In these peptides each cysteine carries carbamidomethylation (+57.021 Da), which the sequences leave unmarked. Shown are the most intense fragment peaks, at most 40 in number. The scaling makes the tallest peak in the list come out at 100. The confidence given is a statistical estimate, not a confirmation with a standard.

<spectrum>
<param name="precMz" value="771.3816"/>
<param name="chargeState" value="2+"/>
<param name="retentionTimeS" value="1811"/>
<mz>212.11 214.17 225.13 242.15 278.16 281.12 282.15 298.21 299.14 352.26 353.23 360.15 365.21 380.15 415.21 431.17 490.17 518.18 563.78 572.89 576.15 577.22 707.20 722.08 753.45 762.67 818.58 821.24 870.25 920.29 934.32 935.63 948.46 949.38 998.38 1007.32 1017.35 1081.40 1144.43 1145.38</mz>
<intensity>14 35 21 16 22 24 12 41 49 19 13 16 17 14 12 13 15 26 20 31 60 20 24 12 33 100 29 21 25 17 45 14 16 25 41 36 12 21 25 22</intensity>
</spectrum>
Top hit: QIGVHSVNMPNSMK - 0.99
Modified residues: none; Molecular formula: C64H108N20O20S2; Calculated monoisotopic mass: 1540.7490 Da; Precursor error: -0.2 ppm; Share of listed intensity explained: 62%; Bond coverage: 10 of 13; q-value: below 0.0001; Source protein: Sporulation-specific transcriptional regulator GerR (gerR, O34549); Neutral mass: 1540.749 Da
Fragment ions:
762.67,precursor-H2O^2+
576.15,y5
299.14,b3
1007.32,y9
214.17,a2
572.89,y10^2+
518.18,b5-NH3
1144.43,y10
949.38,b9-NH3
281.12,b3-H2O
707.20,y6
1145.38,y10 isotope
278.16,y2
821.24,y7
225.13,b2-NH3
577.22,y5 isotope
563.78,y10-H2O^2+
365.21,y3
920.29,y8
948.46,b9-H2O
242.15,b2
380.15,b4-H2O

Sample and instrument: Species: Bacillus subtilis subsp. subtilis NCIB 3610 = ATCC 6051 = DSM 10. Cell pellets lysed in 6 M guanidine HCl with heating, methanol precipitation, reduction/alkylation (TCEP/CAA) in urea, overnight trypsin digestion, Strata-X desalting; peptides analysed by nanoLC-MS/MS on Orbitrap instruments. Recorded for this sample: strain: NCIB 3610; material: pellicle biofilm cells; time: 28 h. Proteolysis was carried out with trypsin. Which fragmentation method? HCD. MS2 resolution: low (0.5 m/z tolerance).